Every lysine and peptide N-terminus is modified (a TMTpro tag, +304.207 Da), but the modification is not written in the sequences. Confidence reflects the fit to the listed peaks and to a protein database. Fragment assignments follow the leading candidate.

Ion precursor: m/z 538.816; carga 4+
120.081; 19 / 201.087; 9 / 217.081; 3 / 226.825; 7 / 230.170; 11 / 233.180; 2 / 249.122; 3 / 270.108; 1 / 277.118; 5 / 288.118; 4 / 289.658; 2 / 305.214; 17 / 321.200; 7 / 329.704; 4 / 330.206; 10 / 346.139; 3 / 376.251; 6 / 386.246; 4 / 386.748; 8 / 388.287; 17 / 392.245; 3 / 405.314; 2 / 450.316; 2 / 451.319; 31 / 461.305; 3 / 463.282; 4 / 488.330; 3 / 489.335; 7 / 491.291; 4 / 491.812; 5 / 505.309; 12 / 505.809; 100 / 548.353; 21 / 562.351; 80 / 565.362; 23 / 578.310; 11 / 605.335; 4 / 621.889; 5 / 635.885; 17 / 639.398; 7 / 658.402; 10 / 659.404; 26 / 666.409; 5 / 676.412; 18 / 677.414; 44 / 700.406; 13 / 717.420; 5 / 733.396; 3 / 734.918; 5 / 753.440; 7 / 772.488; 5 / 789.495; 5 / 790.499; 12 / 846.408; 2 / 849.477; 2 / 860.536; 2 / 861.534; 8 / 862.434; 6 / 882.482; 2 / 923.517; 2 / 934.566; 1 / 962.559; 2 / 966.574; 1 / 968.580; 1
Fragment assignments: 120.081: imm(F), 217.081: int ES, 249.122: int FE-28, 277.118: int FE, 305.214: cleaved tag, 392.245: b1, 451.319: y1, 463.282: b2, 505.809: b4(2+), 562.351: b5(2+), 565.362: y2, 578.310: b3, 635.885: b6(2+), 666.409: y3, 700.406: b7(2+), 734.918: b8-18(2+), 753.440: y4, 882.482: y5
Ranked matches:
  SADKIFESTNK: 99%
PTMs: only the fixed ones
Share of listed intensity explained: 52%
Protein: 2-oxoadipate dioxygenase/decarboxylase (Bd2420, Q6MKH3)
Location: 255-265
Species: Bdellovibrio bacteriovorus
Measured neutral mass: 2151.235 Da
Order not fixed by the main ion series: none

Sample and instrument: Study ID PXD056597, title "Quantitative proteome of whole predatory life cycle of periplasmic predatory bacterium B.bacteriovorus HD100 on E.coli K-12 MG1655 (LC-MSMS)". organism=Bdellovibrio bacteriovorus HD100. Sample details: strain: HD100 and K-12 MG1655; material: cell pellet; genotype: wild type; medium: Ca/HEPES buffer. Enzyme used for proteolysis: trypsin. Data were collected on Orbitrap Fusion Lumos.